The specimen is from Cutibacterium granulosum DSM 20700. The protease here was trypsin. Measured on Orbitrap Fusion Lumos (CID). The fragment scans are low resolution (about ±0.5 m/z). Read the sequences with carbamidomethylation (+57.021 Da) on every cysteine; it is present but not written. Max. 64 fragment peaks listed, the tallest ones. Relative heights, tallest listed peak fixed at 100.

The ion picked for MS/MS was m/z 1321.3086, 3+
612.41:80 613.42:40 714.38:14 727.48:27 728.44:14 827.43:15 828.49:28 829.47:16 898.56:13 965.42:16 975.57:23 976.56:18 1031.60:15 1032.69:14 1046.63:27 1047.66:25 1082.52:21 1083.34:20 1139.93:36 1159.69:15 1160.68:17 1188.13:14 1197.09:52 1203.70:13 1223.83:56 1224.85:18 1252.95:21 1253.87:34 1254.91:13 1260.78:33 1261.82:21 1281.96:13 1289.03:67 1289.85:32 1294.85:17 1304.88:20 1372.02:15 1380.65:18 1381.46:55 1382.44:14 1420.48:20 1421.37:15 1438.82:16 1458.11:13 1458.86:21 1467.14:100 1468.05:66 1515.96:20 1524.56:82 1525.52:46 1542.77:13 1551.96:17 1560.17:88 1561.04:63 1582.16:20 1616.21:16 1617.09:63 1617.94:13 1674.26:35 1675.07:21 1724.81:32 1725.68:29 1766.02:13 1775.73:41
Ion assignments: 612.41: y5, 727.48: y6 +N[Deamidated], 828.49: y7 +T, 975.57: y8 +F, 1046.63: y9 +A, 1159.69: y10 +L, 1260.78: y11 +T, 1724.81: y16, 1082.52: y20²⁺, 1252.95: y23²⁺ +LNN, 1380.65: y26²⁺ +LAA, 1616.21: y31²⁺, 1031.60: b10, 1203.70: b12 +GD, 714.38: b7-H2O, 827.43: b8-H2O, 898.56: b9-H2O, 1458.86: b15 or b29²⁺, 613.42: y5 M+1, 728.44: y6 M+1, 829.47: y7 M+1, 976.56: y8 M+1, 1261.82: y11 M+1, 1725.68: y16 M+1
Top candidate: IATETTDLADGDLAALNNSFGFGGHNVTLAFTN[Deamidated]QHATR
Est. probability: 0.70
Not ruled out: IATETTDLADGDLAALNNSFGFGGHNVTLAFTNQ[Deamidated]HATR (prob. 0.20)
Positional isomers that this scan does not fully resolve.
Protein's organism: Cutibacterium granulosum